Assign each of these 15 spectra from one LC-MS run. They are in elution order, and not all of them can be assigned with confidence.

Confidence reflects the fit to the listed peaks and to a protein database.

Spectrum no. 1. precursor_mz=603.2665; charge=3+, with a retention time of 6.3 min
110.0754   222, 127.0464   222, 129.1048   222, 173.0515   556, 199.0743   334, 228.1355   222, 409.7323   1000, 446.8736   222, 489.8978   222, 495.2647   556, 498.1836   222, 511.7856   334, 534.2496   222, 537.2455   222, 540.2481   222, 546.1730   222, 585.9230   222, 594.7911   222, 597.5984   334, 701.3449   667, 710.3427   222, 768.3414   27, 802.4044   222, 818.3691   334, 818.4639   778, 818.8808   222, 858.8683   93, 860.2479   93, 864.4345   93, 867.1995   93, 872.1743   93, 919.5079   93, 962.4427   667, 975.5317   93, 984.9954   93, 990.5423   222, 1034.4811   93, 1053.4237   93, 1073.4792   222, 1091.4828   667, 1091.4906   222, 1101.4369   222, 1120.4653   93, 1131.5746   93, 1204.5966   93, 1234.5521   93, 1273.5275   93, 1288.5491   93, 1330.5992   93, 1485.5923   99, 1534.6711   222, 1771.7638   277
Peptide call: GDTDTNIEC(+57.02)TTSQHTK
Confidence: 0.90
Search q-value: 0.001
Neutral mass: 1806.778 Da
Peak identities:
| m/z | ion |
|---|---|
| 495.2647 | y4-H2O |
| 537.2455 | y9-H2O^2+ |
| 597.5984 | prec-NH3^3+ |
| 701.3449 | y6 |
| 710.3427 | y12^2+ |
| 802.4044 | y7 |
| 818.3691 | y14^2+ |
| 962.4427 | y8 |
| 1073.4792 | y9-H2O |
| 1091.4828 | y9 |
| 1534.6711 | y13 |

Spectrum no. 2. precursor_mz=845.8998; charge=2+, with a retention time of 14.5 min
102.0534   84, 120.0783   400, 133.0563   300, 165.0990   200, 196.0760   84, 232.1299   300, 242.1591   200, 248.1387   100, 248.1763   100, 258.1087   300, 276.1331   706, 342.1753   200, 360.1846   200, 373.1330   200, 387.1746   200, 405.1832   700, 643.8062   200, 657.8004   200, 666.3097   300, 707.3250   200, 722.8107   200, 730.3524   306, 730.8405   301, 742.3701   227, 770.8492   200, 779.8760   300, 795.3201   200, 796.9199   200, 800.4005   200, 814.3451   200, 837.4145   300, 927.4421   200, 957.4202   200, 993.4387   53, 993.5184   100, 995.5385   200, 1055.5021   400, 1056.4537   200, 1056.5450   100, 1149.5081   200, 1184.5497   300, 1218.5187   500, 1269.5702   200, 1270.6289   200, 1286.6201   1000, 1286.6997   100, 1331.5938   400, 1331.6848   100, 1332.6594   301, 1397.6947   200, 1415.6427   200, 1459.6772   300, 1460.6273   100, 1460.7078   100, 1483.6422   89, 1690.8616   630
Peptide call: FQEPSEKNEELQVN
Confidence: 0.90
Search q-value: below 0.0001
Neutral mass: 1689.785 Da
Peak identities:
| m/z | ion |
|---|---|
| 102.0534 | imm. E |
| 120.0783 | imm. F |
| 232.1299 | y2 |
| 248.1387 | a2 |
| 258.1087 | int(QE) |
| 276.1331 | b2 |
| 342.1753 | y3-H2O |
| 360.1846 | y3 |
| 373.1330 | int(NEE) |
| 405.1832 | b3 |
| 643.8062 | y11^2+ |
| 657.8004 | b11-NH3^2+ |
| 666.3097 | b11^2+ |
| 730.3524 | b12^2+ |
| 779.8760 | b13^2+ |
| 1218.5187 | b10 |
| 1286.6201 | y11 |
| 1331.5938 | b11 |
| 1415.6427 | y12 |
| 1459.6772 | b12 |

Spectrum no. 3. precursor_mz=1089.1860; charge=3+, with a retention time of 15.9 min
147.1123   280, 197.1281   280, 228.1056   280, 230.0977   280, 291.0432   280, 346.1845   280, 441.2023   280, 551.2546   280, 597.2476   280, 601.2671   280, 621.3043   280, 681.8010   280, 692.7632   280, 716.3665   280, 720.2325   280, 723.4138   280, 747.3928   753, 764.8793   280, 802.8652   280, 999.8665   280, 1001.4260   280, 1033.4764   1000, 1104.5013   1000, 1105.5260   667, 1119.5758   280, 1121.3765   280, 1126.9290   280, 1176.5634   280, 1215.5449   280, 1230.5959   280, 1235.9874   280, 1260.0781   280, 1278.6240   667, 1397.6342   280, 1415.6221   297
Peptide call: RAYTEDPEAAPVSESVGTQTAAESAPVTSESK
Confidence: 0.90
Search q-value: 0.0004
Neutral mass: 3264.536 Da
Peak identities:
| m/z | ion |
|---|---|
| 147.1123 | y1 |
| 197.1281 | int(PV) |
| 601.2671 | b11^2+ |
| 621.3043 | b5 |
| 747.3928 | y7 |
| 1033.4764 | b9 |
| 1104.5013 | b10 |
| 1105.5260 | y11 |
| 1176.5634 | y12 |
| 1215.5449 | b24-H2O^2+ |
| 1260.0781 | b25^2+ |

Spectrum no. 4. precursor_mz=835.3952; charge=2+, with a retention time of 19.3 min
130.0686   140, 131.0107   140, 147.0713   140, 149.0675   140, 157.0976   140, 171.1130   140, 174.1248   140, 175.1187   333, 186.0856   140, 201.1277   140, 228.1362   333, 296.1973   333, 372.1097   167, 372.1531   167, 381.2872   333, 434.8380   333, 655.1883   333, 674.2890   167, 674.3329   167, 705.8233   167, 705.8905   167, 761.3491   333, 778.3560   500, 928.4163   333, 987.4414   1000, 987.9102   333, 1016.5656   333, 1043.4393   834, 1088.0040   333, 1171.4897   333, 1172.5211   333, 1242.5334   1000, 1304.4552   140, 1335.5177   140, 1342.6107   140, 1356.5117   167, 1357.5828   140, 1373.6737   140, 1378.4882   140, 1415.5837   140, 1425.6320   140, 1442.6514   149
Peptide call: INSIAQDEGQFYER
Confidence: 0.90
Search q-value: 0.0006
Neutral mass: 1668.776 Da
Peak identities:
| m/z | ion |
|---|---|
| 175.1187 | y1 |
| 228.1362 | b2 |
| 928.4163 | y7 |
| 1043.4393 | y8 |
| 1171.4897 | y9 |
| 1242.5334 | y10 |
| 1425.6320 | y12-NH3 |
| 1442.6514 | y12 |

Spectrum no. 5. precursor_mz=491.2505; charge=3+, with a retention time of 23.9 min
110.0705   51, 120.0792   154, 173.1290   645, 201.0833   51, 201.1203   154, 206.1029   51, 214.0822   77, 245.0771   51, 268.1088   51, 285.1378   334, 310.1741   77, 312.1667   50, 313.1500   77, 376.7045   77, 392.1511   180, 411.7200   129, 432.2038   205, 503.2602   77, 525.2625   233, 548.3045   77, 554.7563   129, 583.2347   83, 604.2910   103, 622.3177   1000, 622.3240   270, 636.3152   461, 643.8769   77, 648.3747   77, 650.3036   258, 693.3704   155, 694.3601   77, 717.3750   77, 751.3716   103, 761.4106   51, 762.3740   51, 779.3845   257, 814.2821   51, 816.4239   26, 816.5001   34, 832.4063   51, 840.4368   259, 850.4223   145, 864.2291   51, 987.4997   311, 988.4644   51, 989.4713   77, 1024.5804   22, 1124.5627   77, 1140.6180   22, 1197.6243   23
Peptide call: TVFHFFAPSQYK
Confidence: 0.99
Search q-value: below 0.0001
Neutral mass: 1470.730 Da
Peak identities:
| m/z | ion |
|---|---|
| 110.0705 | imm. H |
| 120.0792 | imm. F |
| 173.1290 | a2 |
| 201.1203 | b2 |
| 310.1741 | y2 |
| 313.1500 | int(PSQ) |
| 432.2038 | int(FHF) |
| 525.2625 | y4 |
| 622.3177 | y5 |
| 636.3152 | y10^2+ |
| 693.3704 | y6 |
| 779.3845 | b6 |
| 832.4063 | b7-H2O |
| 840.4368 | y7 |
| 850.4223 | b7 |
| 987.4997 | y8 |
| 1124.5627 | y9 |

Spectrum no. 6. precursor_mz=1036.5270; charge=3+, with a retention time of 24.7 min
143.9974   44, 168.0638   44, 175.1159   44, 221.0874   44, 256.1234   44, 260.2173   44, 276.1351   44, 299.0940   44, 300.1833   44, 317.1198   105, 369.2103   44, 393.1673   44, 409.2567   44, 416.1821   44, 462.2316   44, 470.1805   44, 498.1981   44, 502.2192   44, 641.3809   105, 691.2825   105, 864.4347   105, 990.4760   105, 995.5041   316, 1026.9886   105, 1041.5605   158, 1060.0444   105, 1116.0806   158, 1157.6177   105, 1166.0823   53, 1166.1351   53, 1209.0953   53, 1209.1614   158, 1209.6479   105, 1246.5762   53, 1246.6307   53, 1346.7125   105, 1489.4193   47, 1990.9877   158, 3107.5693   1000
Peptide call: NSDVFQSVIKPSTSEGFKDGETLPLQQR
Confidence: 0.90
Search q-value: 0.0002
Neutral mass: 3106.559 Da
Peak identities:
| m/z | ion |
|---|---|
| 175.1159 | y1 |
| 299.0940 | b3-H2O |
| 416.1821 | b4 |
| 462.2316 | int(VFQS) |
| 641.3809 | y5 |
| 990.4760 | b9 |
| 995.5041 | y18^2+ |
| 1041.5605 | y9 |
| 1116.0806 | y20^2+ |
| 1346.7125 | y24^2+ |
| 3107.5693 | prec |

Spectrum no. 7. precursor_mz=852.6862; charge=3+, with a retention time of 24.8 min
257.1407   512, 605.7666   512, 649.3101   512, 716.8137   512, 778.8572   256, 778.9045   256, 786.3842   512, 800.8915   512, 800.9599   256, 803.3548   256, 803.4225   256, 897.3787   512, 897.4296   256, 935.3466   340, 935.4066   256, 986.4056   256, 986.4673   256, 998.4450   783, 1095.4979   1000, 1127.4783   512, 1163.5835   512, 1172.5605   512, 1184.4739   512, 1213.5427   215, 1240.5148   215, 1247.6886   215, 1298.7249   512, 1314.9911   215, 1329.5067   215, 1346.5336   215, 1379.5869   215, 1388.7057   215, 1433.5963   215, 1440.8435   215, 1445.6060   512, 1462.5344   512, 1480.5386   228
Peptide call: HGAYEEYFEGYDPTSYEDVER
Confidence: 0.90
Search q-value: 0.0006
Neutral mass: 2555.037 Da
Peak identities:
| m/z | ion |
|---|---|
| 605.7666 | y10^2+ |
| 998.4450 | y8 |
| 1095.4979 | y9 |
| 1346.5336 | b11 |

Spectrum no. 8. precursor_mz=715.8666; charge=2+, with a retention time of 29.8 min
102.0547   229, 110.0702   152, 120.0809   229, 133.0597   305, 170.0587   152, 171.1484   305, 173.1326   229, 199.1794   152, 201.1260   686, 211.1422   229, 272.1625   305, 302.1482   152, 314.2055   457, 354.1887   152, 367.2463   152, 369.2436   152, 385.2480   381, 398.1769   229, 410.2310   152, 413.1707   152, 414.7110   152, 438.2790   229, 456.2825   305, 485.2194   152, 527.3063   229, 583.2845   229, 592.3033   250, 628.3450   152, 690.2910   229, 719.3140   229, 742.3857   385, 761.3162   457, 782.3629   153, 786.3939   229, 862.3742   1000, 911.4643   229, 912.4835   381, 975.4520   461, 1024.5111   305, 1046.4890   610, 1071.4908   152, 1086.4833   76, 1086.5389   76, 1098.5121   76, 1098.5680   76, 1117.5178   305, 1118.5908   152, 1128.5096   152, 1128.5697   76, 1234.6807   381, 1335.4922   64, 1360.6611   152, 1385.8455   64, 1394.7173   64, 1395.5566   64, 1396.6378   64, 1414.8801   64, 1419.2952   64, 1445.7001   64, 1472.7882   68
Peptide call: SLLAAITAYEHQN
Confidence: 0.99
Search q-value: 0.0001
Neutral mass: 1429.719 Da
Peak identities:
| m/z | ion |
|---|---|
| 102.0547 | imm. E |
| 110.0702 | imm. H |
| 133.0597 | y1 |
| 201.1260 | b2 |
| 314.2055 | b3 |
| 385.2480 | b4 |
| 398.1769 | y3 |
| 438.2790 | b5-H2O |
| 456.2825 | b5 |
| 690.2910 | y5 |
| 761.3162 | y6 |
| 862.3742 | y7 |
| 975.4520 | y8 |
| 1046.4890 | y9 |
| 1117.5178 | y10 |

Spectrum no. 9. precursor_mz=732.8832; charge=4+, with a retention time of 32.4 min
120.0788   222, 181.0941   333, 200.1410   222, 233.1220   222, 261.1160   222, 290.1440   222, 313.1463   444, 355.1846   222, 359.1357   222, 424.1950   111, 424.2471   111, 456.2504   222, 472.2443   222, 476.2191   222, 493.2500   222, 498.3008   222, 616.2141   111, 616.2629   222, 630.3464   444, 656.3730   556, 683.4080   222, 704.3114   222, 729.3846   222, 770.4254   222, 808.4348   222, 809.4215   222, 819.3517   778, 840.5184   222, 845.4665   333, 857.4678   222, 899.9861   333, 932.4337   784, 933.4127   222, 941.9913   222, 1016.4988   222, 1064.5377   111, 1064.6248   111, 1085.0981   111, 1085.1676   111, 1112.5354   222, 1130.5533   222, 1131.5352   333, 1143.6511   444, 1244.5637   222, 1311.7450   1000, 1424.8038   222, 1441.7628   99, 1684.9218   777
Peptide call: KTMDEVDLPTNPYLPAWILTPKEEK
Confidence: 0.90
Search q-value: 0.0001
Neutral mass: 2927.504 Da
Peak identities:
| m/z | ion |
|---|---|
| 476.2191 | b4 |
| 630.3464 | y5 |
| 656.3730 | y11^2+ |
| 819.3517 | b7 |
| 899.9861 | y15^2+ |
| 932.4337 | b8 |
| 941.9913 | y16-NH3^2+ |
| 1112.5354 | b10-H2O |
| 1130.5533 | b10 |
| 1143.6511 | y9 |
| 1244.5637 | b11 |
| 1311.7450 | y11 |
| 1424.8038 | y12 |
| 1684.9218 | y14 |

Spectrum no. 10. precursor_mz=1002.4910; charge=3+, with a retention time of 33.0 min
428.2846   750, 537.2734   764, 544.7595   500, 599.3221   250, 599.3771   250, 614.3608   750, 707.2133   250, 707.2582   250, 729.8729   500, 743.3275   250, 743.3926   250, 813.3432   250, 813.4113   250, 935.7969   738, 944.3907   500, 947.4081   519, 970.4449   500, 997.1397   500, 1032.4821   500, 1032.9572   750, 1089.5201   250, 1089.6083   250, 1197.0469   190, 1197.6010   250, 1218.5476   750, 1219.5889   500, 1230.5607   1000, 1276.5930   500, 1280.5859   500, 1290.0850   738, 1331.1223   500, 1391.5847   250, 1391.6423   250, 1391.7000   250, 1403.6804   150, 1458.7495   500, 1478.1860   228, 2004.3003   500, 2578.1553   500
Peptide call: TVKVWNTIGEC(+57.02)MQTLTSHSDWVSAVR
Confidence: 0.60
Neutral mass: 3004.451 Da
Peak identities:
| m/z | ion |
|---|---|
| 428.2846 | b4 |
| 614.3608 | b5 |
| 729.8729 | y13^2+ |
| 1032.4821 | y18^2+ |
| 1280.5859 | y22-H2O^2+ |
| 1331.1223 | b23^2+ |
| 1458.7495 | y13 |
| 2578.1553 | y22 |

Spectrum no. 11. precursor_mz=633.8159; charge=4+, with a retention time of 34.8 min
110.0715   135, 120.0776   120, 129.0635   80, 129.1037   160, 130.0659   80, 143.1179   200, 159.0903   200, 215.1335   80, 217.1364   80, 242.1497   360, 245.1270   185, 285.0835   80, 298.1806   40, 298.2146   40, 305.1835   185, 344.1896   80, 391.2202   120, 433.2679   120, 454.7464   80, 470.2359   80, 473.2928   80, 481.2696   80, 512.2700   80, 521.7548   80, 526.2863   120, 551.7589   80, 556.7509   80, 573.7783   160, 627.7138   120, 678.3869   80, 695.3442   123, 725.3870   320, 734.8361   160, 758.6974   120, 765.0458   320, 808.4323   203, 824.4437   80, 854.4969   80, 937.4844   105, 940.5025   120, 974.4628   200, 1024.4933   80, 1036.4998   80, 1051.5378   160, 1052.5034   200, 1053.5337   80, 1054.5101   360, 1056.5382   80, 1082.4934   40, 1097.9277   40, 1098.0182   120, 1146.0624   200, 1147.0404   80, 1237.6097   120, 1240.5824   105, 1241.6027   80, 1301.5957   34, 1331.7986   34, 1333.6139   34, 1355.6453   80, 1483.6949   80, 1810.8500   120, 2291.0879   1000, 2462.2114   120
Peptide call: AGLPFVHDVIENWDDVYEKGTK
Confidence: 0.99
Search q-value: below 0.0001
Neutral mass: 2531.234 Da
Peak identities:
| m/z | ion |
|---|---|
| 110.0715 | imm. H |
| 129.0635 | b2 |
| 129.1037 | y1-H2O |
| 159.0903 | imm. W |
| 242.1497 | b3 |
| 245.1270 | int(PF) |
| 305.1835 | y3 |
| 470.2359 | y8^2+ |
| 725.3870 | y6 |
| 824.4437 | y7 |
| 974.4628 | y16^2+ |
| 1036.4998 | y9-H2O |
| 1054.5101 | y9 |
| 1146.0624 | y19^2+ |
| 1240.5824 | y10 |
| 1483.6949 | y12 |
| 1810.8500 | y15 |
| 2291.0879 | y19 |

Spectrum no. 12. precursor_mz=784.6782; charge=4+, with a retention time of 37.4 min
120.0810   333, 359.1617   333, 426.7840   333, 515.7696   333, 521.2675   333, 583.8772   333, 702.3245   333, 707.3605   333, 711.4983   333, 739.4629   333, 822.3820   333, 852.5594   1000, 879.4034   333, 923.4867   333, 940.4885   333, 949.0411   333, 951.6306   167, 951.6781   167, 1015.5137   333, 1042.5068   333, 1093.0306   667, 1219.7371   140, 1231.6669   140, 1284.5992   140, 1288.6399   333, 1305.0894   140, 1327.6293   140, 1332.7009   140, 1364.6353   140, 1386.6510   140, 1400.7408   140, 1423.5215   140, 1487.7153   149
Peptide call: RLGLLSVLVTGGLLGYHVYQDSHPADQVK
Confidence: 0.60
Neutral mass: 3134.684 Da
Peak identities:
| m/z | ion |
|---|---|
| 426.7840 | b8^2+ |
| 852.5594 | b8 |
| 951.6306 | b9 |
| 1042.5068 | y19^2+ |
| 1093.0306 | y20^2+ |
| 1231.6669 | b23-NH3^2+ |
| 1386.6510 | y12 |

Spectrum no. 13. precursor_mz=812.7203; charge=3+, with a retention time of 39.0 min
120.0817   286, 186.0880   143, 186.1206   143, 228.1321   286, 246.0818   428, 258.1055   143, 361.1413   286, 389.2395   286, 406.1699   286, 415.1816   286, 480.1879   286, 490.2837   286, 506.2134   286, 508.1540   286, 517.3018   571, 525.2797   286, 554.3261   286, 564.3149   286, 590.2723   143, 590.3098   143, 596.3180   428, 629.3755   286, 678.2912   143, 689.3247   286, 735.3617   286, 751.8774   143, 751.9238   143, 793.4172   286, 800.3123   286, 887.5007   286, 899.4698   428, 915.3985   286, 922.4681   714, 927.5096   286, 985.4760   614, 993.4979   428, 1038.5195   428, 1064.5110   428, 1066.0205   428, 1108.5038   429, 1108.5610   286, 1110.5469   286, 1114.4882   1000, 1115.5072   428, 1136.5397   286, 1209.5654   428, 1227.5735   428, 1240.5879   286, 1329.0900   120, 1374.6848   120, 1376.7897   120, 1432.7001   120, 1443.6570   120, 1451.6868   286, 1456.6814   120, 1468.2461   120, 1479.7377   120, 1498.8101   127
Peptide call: ADMNFGHLVELTDAEFEQLEK
Confidence: 0.90
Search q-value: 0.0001
Neutral mass: 2435.139 Da
Peak identities:
| m/z | ion |
|---|---|
| 120.0817 | imm. F |
| 186.1206 | y3-H2O^2+ |
| 389.2395 | y3 |
| 517.3018 | y4 |
| 793.4172 | y6 |
| 922.4681 | y7 |
| 993.4979 | y8 |
| 1108.5038 | y9 |
| 1114.4882 | b10 |
| 1209.5654 | y10 |
| 1227.5735 | b11 |
| 1443.6570 | b13 |
| 1451.6868 | y12 |

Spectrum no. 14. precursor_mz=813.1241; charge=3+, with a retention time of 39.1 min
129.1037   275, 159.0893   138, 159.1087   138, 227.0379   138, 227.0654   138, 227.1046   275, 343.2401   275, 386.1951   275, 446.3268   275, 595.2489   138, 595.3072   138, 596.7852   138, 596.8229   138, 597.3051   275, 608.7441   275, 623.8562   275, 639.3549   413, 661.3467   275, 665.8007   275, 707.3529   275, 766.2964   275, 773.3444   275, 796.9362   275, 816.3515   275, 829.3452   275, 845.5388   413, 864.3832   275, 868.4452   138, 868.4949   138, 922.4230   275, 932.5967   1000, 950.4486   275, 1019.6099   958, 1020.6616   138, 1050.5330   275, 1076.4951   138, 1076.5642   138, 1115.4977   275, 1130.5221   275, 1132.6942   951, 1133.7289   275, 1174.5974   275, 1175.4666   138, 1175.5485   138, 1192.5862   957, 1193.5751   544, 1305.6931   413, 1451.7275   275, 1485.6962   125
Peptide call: TKLVQSEDFSGILSSPLLYLVK
Confidence: 0.90
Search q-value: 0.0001
Neutral mass: 2436.350 Da
Peak identities:
| m/z | ion |
|---|---|
| 129.1037 | y1-H2O |
| 343.2401 | b3 |
| 596.7852 | b11^2+ |
| 845.5388 | y7 |
| 932.5967 | y8 |
| 1019.6099 | y9 |
| 1132.6942 | y10 |
| 1175.5485 | b11-NH3 |
| 1192.5862 | b11 |
| 1305.6931 | b12 |

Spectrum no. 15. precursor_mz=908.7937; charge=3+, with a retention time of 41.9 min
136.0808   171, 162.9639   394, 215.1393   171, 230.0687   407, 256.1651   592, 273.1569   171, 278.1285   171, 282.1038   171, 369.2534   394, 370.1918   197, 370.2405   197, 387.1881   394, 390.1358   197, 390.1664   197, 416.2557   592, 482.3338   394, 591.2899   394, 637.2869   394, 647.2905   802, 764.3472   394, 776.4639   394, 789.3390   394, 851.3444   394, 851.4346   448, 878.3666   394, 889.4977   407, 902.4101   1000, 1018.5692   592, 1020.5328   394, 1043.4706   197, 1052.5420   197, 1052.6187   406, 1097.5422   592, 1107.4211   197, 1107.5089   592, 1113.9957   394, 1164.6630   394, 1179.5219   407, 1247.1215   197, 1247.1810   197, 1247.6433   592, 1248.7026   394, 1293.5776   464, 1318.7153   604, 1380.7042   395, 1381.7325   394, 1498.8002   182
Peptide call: TLGDLC(+57.02)EIYNNLATQNEFLVAVAR
Confidence: 0.90
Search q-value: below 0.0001
Neutral mass: 2723.359 Da
Peak identities:
| m/z | ion |
|---|---|
| 215.1393 | b2 |
| 387.1881 | b4 |
| 416.2557 | y4 |
| 789.3390 | b7 |
| 1018.5692 | y9 |
| 1179.5219 | b10 |
| 1247.1215 | y22-NH3^2+ |
| 1293.5776 | b11 |
| 1318.7153 | y12 |

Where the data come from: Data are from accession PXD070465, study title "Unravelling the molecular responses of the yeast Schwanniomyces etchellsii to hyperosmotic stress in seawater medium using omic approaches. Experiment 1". The proteins had been digested by trypsin. Instrument = TripleTOF 6600+.